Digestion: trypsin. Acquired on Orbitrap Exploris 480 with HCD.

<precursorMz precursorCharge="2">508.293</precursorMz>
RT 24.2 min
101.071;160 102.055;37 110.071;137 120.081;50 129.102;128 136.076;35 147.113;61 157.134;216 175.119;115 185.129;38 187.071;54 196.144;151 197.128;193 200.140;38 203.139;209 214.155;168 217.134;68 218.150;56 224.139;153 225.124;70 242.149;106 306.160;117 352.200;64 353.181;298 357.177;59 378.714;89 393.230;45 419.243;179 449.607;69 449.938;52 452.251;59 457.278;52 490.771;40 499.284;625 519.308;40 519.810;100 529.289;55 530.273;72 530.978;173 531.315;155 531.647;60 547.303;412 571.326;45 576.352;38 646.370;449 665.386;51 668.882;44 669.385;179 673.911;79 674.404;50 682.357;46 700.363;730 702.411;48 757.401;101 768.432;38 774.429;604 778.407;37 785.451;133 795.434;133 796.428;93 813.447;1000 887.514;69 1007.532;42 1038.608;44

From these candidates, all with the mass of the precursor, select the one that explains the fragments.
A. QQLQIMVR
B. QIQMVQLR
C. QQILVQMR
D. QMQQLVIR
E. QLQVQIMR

Option E. Number of matched b and y ions: 3 for A, 5 for B, 4 for C, 2 for D and 8 for E.

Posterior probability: 0.90
Interpreted peaks: 101.07 [a1] | 175.12 [y1] | 214.16 [a2] | 224.14 [b2-H2O] | 225.12 [b2-NH3] | 242.15 [b2] | 306.16 [y2] | 352.20 [b3-H2O] | 353.18 [b3-NH3] | 419.24 [y3] | 452.25 [b4-NH3] | 499.28 [precursor-H2O²⁺] | 529.29 [y4-H2O] | 530.27 [y4-NH3] | 547.30 [y4] | 646.37 [y5] | 757.40 [y6-NH3] | 774.43 [y6] | 887.51 [y7]